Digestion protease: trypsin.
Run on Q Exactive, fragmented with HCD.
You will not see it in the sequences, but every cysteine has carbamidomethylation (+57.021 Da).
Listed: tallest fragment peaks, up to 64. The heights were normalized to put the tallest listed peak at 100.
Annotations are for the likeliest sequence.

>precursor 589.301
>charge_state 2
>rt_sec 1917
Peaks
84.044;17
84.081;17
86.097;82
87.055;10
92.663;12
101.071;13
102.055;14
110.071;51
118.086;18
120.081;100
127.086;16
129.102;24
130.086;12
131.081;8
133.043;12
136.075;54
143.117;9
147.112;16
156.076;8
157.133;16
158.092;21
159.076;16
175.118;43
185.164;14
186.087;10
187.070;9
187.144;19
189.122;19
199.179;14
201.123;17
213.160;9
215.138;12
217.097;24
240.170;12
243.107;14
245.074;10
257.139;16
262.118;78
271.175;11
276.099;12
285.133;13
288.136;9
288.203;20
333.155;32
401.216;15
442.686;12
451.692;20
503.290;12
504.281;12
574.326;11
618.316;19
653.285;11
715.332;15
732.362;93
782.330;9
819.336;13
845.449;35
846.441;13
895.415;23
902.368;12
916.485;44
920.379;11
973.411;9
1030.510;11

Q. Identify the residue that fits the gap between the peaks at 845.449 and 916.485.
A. Measured gap 71.036 versus residue mass 71.037: a match to alanine (A).

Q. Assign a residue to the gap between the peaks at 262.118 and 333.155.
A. The peaks are 71.037 apart, matching alanine (A) with residue mass 71.037.

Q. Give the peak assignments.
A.
mz,ion
120.081,immonium F
732.362,y6
86.097,immonium L/I
262.118,b2
916.485,y8
175.118,y1
845.449,y7
333.155,b3
158.092,y1-NH3
288.203,y2
618.316,y5
84.044,immonium E-H2O
715.332,y6-NH3
102.055,immonium E
504.281,y4
271.175,y2-NH3
87.055,immonium N
186.087,internal-NA

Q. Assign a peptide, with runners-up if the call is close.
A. FNAINNSEIR
Match probability: 99%

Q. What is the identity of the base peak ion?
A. m/z 120.081 = immonium F; the immonium ion of phenylalanine.